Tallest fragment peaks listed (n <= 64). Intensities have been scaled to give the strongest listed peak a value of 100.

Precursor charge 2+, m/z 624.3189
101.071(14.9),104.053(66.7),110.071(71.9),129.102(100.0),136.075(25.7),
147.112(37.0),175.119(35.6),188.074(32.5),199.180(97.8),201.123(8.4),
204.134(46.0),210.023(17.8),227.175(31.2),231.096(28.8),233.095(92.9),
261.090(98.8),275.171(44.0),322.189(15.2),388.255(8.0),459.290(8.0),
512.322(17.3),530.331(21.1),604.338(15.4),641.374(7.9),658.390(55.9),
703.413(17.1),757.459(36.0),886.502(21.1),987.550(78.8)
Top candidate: METEVQAAIAGK, 99%
Bond coverage: 10 of 11; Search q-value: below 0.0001; Protein's organism: Pseudomonas putida; Measured neutral mass: 1246.623 Da; Order not shown by the fragments: M1-E2
Assignments:
129.102  y1-H2O
261.090  b2
233.095  a2
987.550  y10
104.053  Imm-M
658.390  y7
204.134  y2
275.171  y3
147.112  y1
757.459  y8
231.096  int. ET
886.502  y9
530.331  y6
101.071  Imm-Q
388.255  y4
459.290  y5
641.374  y7-NH3

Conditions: Biological source: Pseudomonas putida KT2440. Sample details: strain: PaW85 (KT2440 isogenic); material: whole cells; genotype: wild type; medium: M9 glucose + casamino acids; time: mid-log phase. Enzyme: trypsin. Analysis was carried out on LTQ Orbitrap XL.